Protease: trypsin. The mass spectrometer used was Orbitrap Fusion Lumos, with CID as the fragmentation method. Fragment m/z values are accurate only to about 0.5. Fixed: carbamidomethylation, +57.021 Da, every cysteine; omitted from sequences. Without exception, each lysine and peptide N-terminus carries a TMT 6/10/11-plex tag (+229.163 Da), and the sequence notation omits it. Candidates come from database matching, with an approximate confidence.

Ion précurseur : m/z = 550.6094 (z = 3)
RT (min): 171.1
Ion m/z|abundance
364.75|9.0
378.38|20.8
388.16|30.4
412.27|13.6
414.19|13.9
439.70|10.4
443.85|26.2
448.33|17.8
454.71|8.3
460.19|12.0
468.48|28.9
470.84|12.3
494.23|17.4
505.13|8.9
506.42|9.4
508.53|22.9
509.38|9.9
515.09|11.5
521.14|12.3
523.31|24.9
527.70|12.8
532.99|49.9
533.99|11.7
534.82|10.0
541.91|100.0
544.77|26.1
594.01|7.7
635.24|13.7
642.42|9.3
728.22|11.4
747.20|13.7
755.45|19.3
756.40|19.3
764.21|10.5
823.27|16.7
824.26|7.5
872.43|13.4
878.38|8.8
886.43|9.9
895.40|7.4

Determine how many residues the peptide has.
Residues: 12.

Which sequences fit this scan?
ALDLLMENGECR
Confidence: 0.99

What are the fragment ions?
443.85,b6^2+
544.77,precursor-18^3+
508.53,b7^2+
755.45,b5
448.33,y7^2+
414.19,b2
635.24,y5
521.14,y4
764.21,y6
886.43,b6
642.42,b4
594.01,b9^2+
895.40,y7

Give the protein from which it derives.
Succinate dehydrogenase [ubiquinone] flavoprotein subunit, mitochondrial (Sdha, Q920L2), residues 213 to 224.